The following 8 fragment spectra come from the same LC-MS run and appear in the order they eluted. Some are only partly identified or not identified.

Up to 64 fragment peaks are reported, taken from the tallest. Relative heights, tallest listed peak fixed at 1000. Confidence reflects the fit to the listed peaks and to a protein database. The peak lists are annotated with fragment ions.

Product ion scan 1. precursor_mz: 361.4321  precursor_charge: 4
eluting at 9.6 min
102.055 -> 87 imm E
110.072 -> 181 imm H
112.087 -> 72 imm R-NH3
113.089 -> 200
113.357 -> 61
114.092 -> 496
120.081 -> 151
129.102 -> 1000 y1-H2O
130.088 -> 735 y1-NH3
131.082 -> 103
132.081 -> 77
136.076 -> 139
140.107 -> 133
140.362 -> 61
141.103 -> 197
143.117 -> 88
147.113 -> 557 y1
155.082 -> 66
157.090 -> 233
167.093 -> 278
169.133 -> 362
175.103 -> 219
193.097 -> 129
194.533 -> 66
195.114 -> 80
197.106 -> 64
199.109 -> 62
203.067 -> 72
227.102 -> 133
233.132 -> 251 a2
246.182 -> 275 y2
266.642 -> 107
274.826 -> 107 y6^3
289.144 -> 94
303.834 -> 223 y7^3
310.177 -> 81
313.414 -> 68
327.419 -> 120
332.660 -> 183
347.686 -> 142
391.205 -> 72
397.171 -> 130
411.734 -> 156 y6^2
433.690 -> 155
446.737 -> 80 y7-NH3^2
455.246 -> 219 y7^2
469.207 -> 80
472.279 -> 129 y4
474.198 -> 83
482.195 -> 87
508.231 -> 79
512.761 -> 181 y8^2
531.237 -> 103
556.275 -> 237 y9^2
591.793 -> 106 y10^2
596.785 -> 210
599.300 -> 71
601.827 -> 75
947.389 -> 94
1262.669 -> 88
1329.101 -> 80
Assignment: M(+15.99)IASDSH(+57.02)RPEVK [moderate]

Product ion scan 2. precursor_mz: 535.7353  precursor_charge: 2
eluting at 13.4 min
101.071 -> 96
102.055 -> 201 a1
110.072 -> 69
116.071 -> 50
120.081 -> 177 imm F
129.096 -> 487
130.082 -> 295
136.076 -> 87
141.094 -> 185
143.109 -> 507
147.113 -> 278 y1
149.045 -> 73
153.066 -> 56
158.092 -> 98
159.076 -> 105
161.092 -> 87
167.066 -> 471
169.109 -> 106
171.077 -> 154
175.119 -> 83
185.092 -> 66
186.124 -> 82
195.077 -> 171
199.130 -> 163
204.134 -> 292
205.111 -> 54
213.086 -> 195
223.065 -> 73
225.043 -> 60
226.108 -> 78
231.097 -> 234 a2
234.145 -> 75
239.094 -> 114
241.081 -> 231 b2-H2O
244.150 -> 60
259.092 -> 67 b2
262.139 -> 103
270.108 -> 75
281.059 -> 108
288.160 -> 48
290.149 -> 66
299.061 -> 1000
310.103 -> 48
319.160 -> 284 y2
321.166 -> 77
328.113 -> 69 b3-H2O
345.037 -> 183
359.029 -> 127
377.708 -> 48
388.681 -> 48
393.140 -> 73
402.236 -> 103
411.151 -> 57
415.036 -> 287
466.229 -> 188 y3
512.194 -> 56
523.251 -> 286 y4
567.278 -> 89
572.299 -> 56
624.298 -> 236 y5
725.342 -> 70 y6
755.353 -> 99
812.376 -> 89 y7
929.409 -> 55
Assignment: EESTTGFD(+57.02)K [weak] or EESTTGFDK(+57.02) [very weak]
These differ only in where the modification sits.

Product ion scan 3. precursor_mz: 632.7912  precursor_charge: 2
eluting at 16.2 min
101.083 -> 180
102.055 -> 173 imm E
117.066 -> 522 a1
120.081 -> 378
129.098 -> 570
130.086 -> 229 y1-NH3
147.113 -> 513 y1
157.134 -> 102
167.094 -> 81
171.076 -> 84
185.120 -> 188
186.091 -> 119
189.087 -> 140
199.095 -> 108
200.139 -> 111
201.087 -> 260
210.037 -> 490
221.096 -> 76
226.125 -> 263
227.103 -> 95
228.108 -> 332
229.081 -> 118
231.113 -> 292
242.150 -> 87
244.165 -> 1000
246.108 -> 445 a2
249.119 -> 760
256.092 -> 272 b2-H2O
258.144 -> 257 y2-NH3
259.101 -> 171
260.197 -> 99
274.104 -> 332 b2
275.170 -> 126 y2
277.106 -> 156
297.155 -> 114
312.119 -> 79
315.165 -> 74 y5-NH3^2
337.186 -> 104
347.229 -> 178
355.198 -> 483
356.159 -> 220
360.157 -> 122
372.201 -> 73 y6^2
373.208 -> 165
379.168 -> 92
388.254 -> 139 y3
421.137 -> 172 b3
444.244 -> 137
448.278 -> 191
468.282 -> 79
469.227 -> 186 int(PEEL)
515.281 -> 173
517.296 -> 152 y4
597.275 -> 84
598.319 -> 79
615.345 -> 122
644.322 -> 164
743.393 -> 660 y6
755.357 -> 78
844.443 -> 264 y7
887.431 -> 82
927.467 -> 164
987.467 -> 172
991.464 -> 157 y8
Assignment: (+57.02)-SEM(+15.99)TPEELQK [moderate] or SE(+57.02)M(+15.99)TPEELQK [very weak]
These differ only in where the modification sits.

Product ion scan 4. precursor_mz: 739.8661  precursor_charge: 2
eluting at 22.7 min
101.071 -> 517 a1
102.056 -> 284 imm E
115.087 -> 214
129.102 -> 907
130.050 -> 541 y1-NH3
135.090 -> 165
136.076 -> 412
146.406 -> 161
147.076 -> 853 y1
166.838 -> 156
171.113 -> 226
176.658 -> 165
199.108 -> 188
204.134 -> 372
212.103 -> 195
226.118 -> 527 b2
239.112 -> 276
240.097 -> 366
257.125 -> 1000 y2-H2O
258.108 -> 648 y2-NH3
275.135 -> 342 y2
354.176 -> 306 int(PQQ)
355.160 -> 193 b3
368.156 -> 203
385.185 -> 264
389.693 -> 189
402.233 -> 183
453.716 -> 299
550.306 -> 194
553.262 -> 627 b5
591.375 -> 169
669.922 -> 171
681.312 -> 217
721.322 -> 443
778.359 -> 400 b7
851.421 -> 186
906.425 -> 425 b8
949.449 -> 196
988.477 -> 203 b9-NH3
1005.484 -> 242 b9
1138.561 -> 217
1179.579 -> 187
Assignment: (+57.02)-APEPTPQQVAQQQ [moderate]

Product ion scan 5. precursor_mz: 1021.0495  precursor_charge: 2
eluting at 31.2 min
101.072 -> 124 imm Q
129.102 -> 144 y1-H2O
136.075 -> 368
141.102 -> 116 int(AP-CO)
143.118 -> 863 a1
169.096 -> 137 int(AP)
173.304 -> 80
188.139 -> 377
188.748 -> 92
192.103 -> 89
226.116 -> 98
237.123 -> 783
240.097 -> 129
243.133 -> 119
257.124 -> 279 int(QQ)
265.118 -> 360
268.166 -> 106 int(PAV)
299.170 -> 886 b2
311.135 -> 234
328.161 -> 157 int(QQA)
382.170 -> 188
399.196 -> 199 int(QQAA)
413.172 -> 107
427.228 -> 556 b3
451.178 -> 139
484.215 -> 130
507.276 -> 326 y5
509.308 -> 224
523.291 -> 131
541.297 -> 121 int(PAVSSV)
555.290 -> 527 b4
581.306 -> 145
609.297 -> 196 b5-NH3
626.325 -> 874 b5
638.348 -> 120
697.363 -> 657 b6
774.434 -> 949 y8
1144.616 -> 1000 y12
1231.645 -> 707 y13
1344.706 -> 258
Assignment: (+57.02)-LQQQAALSPTTAPAVSSVSK [weak]

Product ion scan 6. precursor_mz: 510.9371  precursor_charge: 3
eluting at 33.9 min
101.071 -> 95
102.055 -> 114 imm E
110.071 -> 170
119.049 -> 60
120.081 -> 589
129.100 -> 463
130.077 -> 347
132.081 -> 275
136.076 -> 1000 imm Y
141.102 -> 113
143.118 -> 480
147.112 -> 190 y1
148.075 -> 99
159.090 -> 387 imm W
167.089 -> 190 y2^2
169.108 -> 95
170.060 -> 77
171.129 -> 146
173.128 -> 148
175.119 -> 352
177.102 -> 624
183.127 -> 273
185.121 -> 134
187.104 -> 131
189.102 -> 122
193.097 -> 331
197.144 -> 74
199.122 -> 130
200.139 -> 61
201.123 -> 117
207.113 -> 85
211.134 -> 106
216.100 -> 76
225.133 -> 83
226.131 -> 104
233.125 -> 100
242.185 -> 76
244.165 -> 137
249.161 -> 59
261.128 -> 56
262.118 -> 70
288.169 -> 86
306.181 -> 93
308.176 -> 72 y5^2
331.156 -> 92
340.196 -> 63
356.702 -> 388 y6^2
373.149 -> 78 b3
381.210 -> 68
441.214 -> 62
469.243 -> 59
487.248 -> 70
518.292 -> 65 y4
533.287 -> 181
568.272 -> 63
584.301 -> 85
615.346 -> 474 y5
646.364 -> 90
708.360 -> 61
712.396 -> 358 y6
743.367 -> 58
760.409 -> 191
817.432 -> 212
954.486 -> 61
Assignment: WEGLVYAPPGKE(+57.02)K [weak] or WEGLVYAPPGK(+57.02)EK [very weak]
These differ only in where the modification sits.

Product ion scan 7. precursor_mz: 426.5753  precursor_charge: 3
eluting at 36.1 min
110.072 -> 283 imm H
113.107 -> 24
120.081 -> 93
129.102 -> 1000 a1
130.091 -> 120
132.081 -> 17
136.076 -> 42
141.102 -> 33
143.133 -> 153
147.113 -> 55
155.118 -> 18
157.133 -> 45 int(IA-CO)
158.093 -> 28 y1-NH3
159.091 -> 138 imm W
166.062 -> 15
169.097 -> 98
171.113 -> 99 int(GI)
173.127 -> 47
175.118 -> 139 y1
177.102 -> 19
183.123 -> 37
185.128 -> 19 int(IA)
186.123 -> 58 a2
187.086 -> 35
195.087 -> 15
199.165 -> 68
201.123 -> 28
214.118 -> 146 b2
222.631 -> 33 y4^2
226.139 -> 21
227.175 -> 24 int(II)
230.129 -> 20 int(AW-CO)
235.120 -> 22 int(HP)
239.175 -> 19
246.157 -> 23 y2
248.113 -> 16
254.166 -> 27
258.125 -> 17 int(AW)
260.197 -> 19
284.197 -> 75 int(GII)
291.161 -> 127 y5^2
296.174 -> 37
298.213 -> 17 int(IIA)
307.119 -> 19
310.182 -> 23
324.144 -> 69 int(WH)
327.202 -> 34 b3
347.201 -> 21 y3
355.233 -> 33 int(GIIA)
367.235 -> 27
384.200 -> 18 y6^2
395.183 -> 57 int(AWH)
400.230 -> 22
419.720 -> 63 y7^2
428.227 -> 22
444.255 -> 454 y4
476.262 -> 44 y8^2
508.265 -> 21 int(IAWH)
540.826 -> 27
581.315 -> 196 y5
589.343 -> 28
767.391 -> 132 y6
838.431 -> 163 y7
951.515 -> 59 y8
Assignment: (+57.02)-VGIIAWHPTAR [moderate]

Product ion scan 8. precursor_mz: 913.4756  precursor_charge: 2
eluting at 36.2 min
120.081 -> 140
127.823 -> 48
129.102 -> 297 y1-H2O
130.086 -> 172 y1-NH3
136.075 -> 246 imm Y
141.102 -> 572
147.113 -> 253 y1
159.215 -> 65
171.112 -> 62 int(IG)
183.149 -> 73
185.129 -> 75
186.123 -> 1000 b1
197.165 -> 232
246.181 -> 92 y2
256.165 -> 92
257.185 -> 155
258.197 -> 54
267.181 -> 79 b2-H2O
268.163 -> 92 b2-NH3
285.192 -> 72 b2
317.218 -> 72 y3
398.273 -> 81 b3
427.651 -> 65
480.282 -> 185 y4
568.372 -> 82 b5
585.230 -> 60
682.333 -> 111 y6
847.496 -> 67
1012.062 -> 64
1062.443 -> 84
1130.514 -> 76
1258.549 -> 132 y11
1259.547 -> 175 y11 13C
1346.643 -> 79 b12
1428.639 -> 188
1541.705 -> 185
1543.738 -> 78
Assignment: (+57.02)-KVIGIEC(+57.02)SSISDYAVK [moderate] or K(+57.02)VIGIEC(+57.02)SSISDYAVK [very weak]
These differ only in where the modification sits.

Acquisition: Source organism: Homo sapiens. Conditions of this sample: strain: U2OS; material: cells; genotype: stable expression of 3xFlag-tagged C3orf33; treatment: anti-Flag affinity purification; medium: DMEM high glucose with 10% FBS; extract: anti-Flag bead eluate (3xFlag peptide competition). The protein sample was treated with trypsin for digestion. Spectrometer: Q Exactive.